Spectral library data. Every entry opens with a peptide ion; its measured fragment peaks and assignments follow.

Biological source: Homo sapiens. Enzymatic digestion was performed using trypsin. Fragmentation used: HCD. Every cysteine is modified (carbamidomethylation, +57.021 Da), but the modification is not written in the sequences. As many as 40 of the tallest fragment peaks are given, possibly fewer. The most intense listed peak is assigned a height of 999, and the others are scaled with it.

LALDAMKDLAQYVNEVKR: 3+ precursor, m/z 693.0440
101.071	164	Q immonium
104.053	170	M immonium
110.072	167	?
120.081	278	?
129.102	266	?
136.076	999	Y immonium
157.134	489	a(2)
159.092	141	?
173.129	240	?
175.119	218	y(1)
185.128	587	b(2)
187.144	163	?
201.124	250	?
217.137	479	?
245.132	122	?
300.155	172	int ALD
330.182	196	?
470.241	193	?
631.668	130	y(16)^3
632.003	197	y(16)^3+i
645.367	539	y(5)
655.679	134	?
682.321	371	?
731.902	152	y(12)^2
744.437	361	y(6)
813.361	169	?
832.949	142	y(14)^2
833.446	166	y(14)^2+i
858.432	130	b(8)
890.459	317	y(15)^2
907.497	370	y(7)
926.452	185	?
946.997	325	y(16)^2
947.501	473	y(16)^2+i
982.520	134	y(17)^2
983.011	201	?
1035.555	210	y(8)
1039.530	126	?
1106.601	125	y(9)
1334.704	139	y(11)
Confidence: high, 99%